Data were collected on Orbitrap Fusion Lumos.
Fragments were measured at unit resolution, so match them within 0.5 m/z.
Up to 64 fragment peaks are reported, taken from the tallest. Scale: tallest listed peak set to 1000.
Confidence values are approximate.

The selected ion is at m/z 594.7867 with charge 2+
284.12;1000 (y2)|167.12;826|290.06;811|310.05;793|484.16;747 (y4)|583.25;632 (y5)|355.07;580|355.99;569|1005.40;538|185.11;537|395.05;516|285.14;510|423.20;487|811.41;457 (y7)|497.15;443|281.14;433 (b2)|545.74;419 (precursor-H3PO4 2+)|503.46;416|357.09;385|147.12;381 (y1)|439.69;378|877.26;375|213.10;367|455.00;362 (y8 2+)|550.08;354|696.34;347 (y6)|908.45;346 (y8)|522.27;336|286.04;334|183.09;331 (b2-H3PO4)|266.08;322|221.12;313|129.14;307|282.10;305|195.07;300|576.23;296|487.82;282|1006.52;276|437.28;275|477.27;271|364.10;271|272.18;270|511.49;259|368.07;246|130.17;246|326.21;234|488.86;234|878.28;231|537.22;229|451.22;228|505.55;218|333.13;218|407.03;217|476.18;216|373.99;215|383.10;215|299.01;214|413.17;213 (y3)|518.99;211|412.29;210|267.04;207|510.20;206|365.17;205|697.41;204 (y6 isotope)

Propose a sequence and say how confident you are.
1. LS[Phospho]PDIVAEHK (confidence 99%)